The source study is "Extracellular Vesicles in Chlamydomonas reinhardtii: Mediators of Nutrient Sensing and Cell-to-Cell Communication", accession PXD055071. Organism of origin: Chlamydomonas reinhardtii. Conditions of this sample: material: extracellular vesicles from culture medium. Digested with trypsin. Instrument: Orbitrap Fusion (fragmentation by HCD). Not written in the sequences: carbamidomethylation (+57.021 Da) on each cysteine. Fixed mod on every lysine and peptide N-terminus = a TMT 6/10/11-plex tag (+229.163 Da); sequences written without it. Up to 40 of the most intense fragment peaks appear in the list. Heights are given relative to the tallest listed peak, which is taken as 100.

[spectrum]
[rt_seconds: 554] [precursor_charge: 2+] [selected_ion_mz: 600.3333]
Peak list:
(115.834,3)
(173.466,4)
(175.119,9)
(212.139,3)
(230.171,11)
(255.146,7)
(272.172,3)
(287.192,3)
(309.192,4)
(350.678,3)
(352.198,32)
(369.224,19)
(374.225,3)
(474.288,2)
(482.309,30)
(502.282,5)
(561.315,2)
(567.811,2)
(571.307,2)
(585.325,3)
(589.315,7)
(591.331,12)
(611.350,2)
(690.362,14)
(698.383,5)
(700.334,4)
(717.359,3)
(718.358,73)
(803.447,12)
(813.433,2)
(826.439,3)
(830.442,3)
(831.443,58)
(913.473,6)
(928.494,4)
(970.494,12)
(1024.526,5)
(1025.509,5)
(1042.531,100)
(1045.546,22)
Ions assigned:
175.12: y(1)
230.17: tag ion
255.15: y(2)-NH3
272.17: y(2)
287.19: b(1)
352.20: y(3)-NH3
369.22: y(3)
374.23: b(2)
474.29: a(3)
482.31: y(4)
502.28: b(3)
571.31: b(4)-H2O
589.32: b(4)
591.33: prec-H2O++
611.35: y(5)
690.36: a(5)
698.38: y(6)
718.36: b(5)
803.45: a(6)
813.43: b(6)-H2O
826.44: y(7)
831.44: b(6)
913.47: y(8)
928.49: b(7)
Candidates, best first:
  GSQSELPPR 0.99
Mods: only the fixed ones
Elemental formula: C48[13C]4H87N14[15N]O17
Theoretical neutral mass: 1198.6509 Da
Share of listed intensity explained: 65%
Observed mass: 1198.652 Da
Stretches of unproven order: none